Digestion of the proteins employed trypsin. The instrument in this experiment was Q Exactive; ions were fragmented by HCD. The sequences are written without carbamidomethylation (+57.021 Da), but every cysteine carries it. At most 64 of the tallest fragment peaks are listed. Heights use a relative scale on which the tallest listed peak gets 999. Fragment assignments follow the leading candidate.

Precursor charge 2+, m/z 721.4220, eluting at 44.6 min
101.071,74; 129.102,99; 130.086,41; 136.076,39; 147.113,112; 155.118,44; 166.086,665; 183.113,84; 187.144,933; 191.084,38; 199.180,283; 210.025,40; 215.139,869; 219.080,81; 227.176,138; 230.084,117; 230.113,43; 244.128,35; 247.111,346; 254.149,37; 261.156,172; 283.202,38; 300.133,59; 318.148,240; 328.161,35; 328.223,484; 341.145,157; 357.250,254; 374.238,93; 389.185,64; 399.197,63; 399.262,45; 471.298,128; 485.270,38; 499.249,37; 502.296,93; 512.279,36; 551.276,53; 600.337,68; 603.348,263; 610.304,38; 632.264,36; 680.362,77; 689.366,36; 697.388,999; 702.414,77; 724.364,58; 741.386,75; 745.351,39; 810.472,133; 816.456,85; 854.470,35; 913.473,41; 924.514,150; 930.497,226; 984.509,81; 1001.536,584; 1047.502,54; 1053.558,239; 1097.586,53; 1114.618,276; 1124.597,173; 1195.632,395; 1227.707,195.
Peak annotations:
| m/z | ion |
|---|---|
| 101.071 | immonium Q |
| 129.102 | y1-18 |
| 130.086 | y1-17 |
| 147.113 | y1 |
| 187.144 | a2 |
| 199.180 | internal IL-28 |
| 215.139 | b2 |
| 227.176 | internal IL |
| 230.113 | internal TQ |
| 244.128 | y2-17 |
| 261.156 | y2 |
| 328.161 | internal NNV |
| 328.223 | b3 |
| 374.238 | y3 |
| 399.197 | internal ANNV |
| 485.270 | y4-17 |
| 502.296 | y4 |
| 603.348 | y5 |
| 702.414 | y6 |
| 816.456 | y7 |
| 913.473 | y8-17 |
| 930.497 | y8 |
| 984.509 | y9-17 |
| 1001.536 | y9 |
| 1097.586 | y10-17 |
| 1114.618 | y10 |
| 1227.707 | y11 |
Suggested sequence: TILIANNVTQINK
Conf.: 0.99
Could also be: none in contention
Formula: C63H112N18O20 | Share of listed intensity explained: 51% | Bonds covered: 11 of 12 | Observed mass: 1440.829 Da
Likely co-fragmented peptide: VM[+15.9949]AAENIPENPLK/2 at m/z 721.37, with b2 247.111, b3 318.148, y3 357.250, b4 389.185, y5 600.337, y6 697.388, b7 745.351, y7 810.472, y8 924.514, y9 1053.558, y10 1124.597, y11 1195.632